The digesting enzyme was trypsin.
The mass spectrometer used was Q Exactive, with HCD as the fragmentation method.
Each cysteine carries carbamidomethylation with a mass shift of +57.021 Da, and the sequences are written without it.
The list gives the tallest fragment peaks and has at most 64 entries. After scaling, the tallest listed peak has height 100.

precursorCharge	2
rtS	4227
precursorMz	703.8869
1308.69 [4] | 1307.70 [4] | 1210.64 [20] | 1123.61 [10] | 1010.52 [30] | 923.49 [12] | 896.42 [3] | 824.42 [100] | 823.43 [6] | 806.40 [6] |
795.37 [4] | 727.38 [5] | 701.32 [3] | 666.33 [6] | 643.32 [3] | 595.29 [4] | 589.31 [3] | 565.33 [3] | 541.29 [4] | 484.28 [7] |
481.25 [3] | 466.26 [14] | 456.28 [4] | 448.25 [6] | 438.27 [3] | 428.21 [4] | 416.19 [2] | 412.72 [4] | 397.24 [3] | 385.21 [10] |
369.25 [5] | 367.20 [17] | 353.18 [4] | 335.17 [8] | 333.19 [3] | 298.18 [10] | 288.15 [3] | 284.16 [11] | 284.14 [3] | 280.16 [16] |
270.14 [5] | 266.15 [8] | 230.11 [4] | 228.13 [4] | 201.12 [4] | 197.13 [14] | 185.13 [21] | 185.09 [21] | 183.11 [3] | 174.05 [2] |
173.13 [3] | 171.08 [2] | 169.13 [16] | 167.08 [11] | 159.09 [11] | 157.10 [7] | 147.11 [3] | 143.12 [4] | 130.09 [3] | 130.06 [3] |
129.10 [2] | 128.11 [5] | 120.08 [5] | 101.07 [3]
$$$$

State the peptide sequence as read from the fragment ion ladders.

The uncharged mass of the precursor at m/z 703.8869 (2+) is 1405.759 Da.

y series | from C-terminus | start H2O + H+ (19.018):
y1 185.13: +166.11 = R(+10.01)
y3 428.21: +243.08 = a gap that fits D + Q, or E + N (order open)
y4 541.29: +113.08 = L/I
y5 727.38: +186.09 = W
y6 824.42: +97.04 = P
y7 923.49: +99.07 = V
y8 1010.52: +87.03 = S
y9 1123.61: +113.09 = L/I
y10 1210.64: +87.03 = S
y11 1307.70: +97.06 = P
Difference between MH+ and the last y ion: 99.07 = V

Reading the b ions from the N-terminus, with a proton (1.007) as the start:
b2 197.13: +196.12 = a gap that fits P + V (order open)
b3 284.16: +87.03 = S
b4 397.24: +113.08 = L/I
b5 484.28: +87.04 = S

So far the sequence reads VPSLSVPWL[243.08 Da]R(+10), with masses in place of the unread parts. Each L may be isoleucine.

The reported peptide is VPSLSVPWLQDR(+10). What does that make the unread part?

QD weighs 243.086, for the gap of 243.08.
The whole peptide comes to 1405.759 Da, against 1405.759 measured.

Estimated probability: 99%
Fragment assignments: {"y1 +R(+10)": 185.13, "y3 +QD": 428.21, "y4 +L": 541.29, "y5 +W": 727.38, "y6 +P": 824.42, "y6(2+)": 412.72, "y7 +V": 923.49, "y8 +S": 1010.52, "y9 +L": 1123.61, "y10 +S": 1210.64, "y11 +P": 1307.70, "b2 +VP": 197.13, "b3 +S": 284.16, "b4 +L": 397.24, "b5 +S": 484.28, "y6-H2O": 806.40, "b3-H2O": 266.15, "b5-H2O": 466.26, "b6-H2O": 565.33, "a2": 169.13, "a4": 369.25, "a5": 456.28, "int PS-CO": 157.10, "int PS-H2O": 167.08, "int SL-CO": 173.13, "int SL-H2O": 183.11, "int PS": 185.09, "int SL": 201.12, "int SLS-H2O": 270.14, "int PSL-H2O": 280.16, "int PW": 284.14, "int SLS": 288.15, "int PSL": 298.18, "int PSLS": 385.21, "imm. Q": 101.07, "imm. W": 159.09}